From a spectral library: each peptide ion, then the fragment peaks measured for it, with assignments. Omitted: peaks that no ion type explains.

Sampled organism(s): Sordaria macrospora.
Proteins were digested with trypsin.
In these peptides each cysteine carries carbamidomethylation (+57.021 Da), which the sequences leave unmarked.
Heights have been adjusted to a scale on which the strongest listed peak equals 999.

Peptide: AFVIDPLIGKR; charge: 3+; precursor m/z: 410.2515
Mz 86.095 rel 228 label immonium L/I
Mz 120.081 rel 599 label immonium F
Mz 175.119 rel 56 label y1
Mz 183.149 rel 58 label PL-CO internal
Mz 185.165 rel 222 label VI-CO internal
Mz 191.118 rel 418 label a2
Mz 201.123 rel 40 label ID-CO internal
Mz 211.144 rel 45 label PL internal
Mz 213.160 rel 69 label VI internal
Mz 219.113 rel 163 label b2
Mz 219.149 rel 79 label FV-CO internal
Mz 229.118 rel 44 label ID internal
Mz 247.144 rel 24 label FV internal
Mz 318.181 rel 11 label b3
Mz 324.227 rel 13 label PLI internal
Mz 326.171 rel 29 label IDP internal
Mz 328.186 rel 40 label VID internal
Mz 360.235 rel 98 label y3
Mz 399.745 rel 61 label y7++
Mz 456.288 rel 44 label y8++
Mz 473.319 rel 178 label y4
Mz 505.823 rel 21 label y9++
Mz 586.402 rel 75 label y5
Mz 683.456 rel 999 label y6
Mz 780.468 rel 17 label y7-H2O
Mz 798.485 rel 253 label y7
Mz 911.569 rel 45 label y8
Confidence: 99%

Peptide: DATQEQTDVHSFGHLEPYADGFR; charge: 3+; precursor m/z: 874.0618
Mz 187.071 rel 247 label b2
Mz 212.103 rel 74 label TQ-H2O internal
Mz 230.113 rel 219 label TQ internal
Mz 240.099 rel 44 label QE-H2O internal
Mz 258.108 rel 63 label QE internal
Mz 270.109 rel 169 label b3-H2O
Mz 288.118 rel 122 label b3
Mz 359.158 rel 67 label TQE internal
Mz 379.209 rel 532 label y3
Mz 398.166 rel 81 label b4-H2O
Mz 447.188 rel 45 label PYAD internal
Mz 527.210 rel 54 label b5-H2O
Mz 545.217 rel 95 label b5
Mz 808.372 rel 103 label y7-NH3
Mz 816.875 rel 46 label y14++
Mz 825.389 rel 999 label y7
Mz 866.415 rel 42 label y15++
Mz 954.433 rel 411 label y8
Mz 974.448 rel 47 label y17++
Mz 1029.981 rel 91 label y18-NH3++
Mz 1067.517 rel 303 label y9
Mz 1261.596 rel 159 label y11
Mz 1495.708 rel 86 label y13
Mz 2187.997 rel 378 label y19-NH3
Mz 2316.055 rel 195 label y20-NH3
Confidence: 99%

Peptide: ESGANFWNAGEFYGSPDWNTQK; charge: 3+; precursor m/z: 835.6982
Mz 187.071 rel 41 label GE internal
Mz 199.071 rel 31 label b2-H2O
Mz 213.086 rel 49 label PD internal
Mz 221.092 rel 48 label YG internal
Mz 243.108 rel 34 label GAN internal
Mz 258.145 rel 33 label y2-NH3
Mz 275.171 rel 40 label y2
Mz 283.144 rel 86 label FY-CO internal
Mz 311.139 rel 42 label FY internal
Mz 327.130 rel 38 label b4-H2O
Mz 372.154 rel 35 label NAGE internal
Mz 376.219 rel 76 label y3
Mz 399.167 rel 35 label PDW internal
Mz 441.173 rel 40 label b5-H2O
Mz 490.261 rel 112 label y4
Mz 513.212 rel 67 label PDWN internal
Mz 588.242 rel 137 label b6-H2O
Mz 606.250 rel 37 label b6
Mz 676.344 rel 228 label y5
Mz 774.323 rel 50 label b7-H2O
Mz 775.313 rel 47 label b7-NH3
Mz 791.365 rel 103 label y6
Mz 792.339 rel 54 label b7
Mz 888.419 rel 999 label y7
Mz 906.370 rel 31 label b8
Mz 959.403 rel 65 label b9-H2O
Mz 960.397 rel 93 label b9-NH3
Mz 975.451 rel 192 label y8
Mz 977.409 rel 52 label b9
Mz 1014.466 rel 91 label y9-H2O
Mz 1015.455 rel 73 label y9-NH3
Mz 1017.405 rel 39 label b10-NH3
Mz 1032.478 rel 717 label y9
Mz 1034.441 rel 36 label b10
Mz 1146.456 rel 75 label b11-NH3
Mz 1163.478 rel 172 label b11
Mz 1177.518 rel 43 label y10-H2O
Mz 1195.542 rel 282 label y10
Mz 1293.509 rel 44 label b12-NH3
Mz 1310.527 rel 74 label b12
Mz 1342.595 rel 49 label y11
Mz 1343.609 rel 67 label y11 iso1
Confidence: 99%

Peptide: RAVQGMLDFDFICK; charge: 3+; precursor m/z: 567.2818
Mz 129.102 rel 64 label y1-H2O
Mz 130.087 rel 34 label y1-NH3
Mz 133.043 rel 24 label immonium C(cam)
Mz 147.113 rel 56 label y1
Mz 189.069 rel 23 label GM internal
Mz 201.124 rel 41 label LD-CO internal
Mz 229.118 rel 95 label LD internal
Mz 235.107 rel 207 label DF-CO internal
Mz 256.649 rel 29 label b5++
Mz 263.102 rel 159 label DF internal
Mz 274.122 rel 34 label IC internal
Mz 289.134 rel 65 label y2-H2O
Mz 290.117 rel 53 label y2-NH3
Mz 299.218 rel 35 label a3
Mz 307.143 rel 482 label y2
Mz 327.214 rel 73 label b3
Mz 376.187 rel 37 label LDF internal
Mz 378.129 rel 144 label DFD internal
Mz 410.170 rel 60 label FDF internal
Mz 420.226 rel 133 label y3
Mz 427.277 rel 23 label a4
Mz 455.274 rel 122 label b4
Mz 484.298 rel 102 label a5
Mz 491.210 rel 31 label LDFD internal
Mz 495.262 rel 32 label b5-NH3
Mz 512.294 rel 999 label b5
Mz 525.201 rel 76 label DFDF internal
Mz 615.338 rel 418 label a6
Mz 626.308 rel 45 label b6-NH3
Mz 643.335 rel 914 label b6
Mz 682.322 rel 264 label y5
Mz 728.426 rel 118 label a7
Mz 756.420 rel 113 label b7
Mz 829.392 rel 297 label y6
Mz 854.416 rel 16 label b8-NH3
Mz 871.446 rel 323 label b8
Mz 926.406 rel 19 label y7-H2O
Mz 944.415 rel 476 label y7
Mz 1057.499 rel 190 label y8
Mz 1133.542 rel 89 label b10
Mz 1280.602 rel 24 label b11
Confidence: 99%

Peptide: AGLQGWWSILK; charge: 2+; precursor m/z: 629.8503
Mz 101.071 rel 165 label a2
Mz 129.102 rel 170 label y1-H2O
Mz 130.087 rel 99 label y1-NH3
Mz 147.113 rel 280 label y1
Mz 159.091 rel 216 label immonium W
Mz 201.123 rel 103 label SI internal
Mz 242.149 rel 393 label b3
Mz 260.197 rel 270 label y2
Mz 460.311 rel 270 label y4
Mz 500.271 rel 81 label y8-H2O++
Mz 646.388 rel 400 label y5
Mz 832.473 rel 156 label y6
Mz 889.495 rel 999 label y7
Mz 1000.520 rel 184 label y8-NH3
Mz 1017.536 rel 106 label y8
Confidence: 99%

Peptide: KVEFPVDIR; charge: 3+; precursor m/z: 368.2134
Mz 84.081 rel 299 label immonium K-NH3
Mz 86.097 rel 75 label immonium L/I
Mz 88.039 rel 13 label immonium D
Mz 101.108 rel 19 label a1
Mz 120.081 rel 229 label immonium F
Mz 158.092 rel 29 label y1-NH3
Mz 175.119 rel 184 label y1
Mz 200.175 rel 22 label a2
Mz 201.124 rel 87 label VE-CO internal
Mz 210.160 rel 11 label b2-H2O
Mz 211.144 rel 24 label b2-NH3
Mz 228.170 rel 29 label b2
Mz 229.118 rel 40 label VE internal
Mz 271.177 rel 42 label y2-NH3
Mz 277.118 rel 23 label EF internal
Mz 288.202 rel 999 label y2
Mz 300.179 rel 34 label y5++
Mz 312.156 rel 22 label PVD internal
Mz 339.202 rel 49 label b3-H2O
Mz 357.213 rel 100 label b3
Mz 376.185 rel 26 label VEF internal
Mz 386.202 rel 25 label y3-NH3
Mz 403.229 rel 631 label y3
Mz 476.286 rel 106 label a4
Mz 486.270 rel 51 label b4-H2O
Mz 487.254 rel 51 label b4-NH3
Mz 502.297 rel 171 label y4
Mz 504.280 rel 745 label b4
Mz 573.336 rel 29 label a5
Mz 599.350 rel 94 label y5
Mz 601.334 rel 65 label b5
Confidence: 99%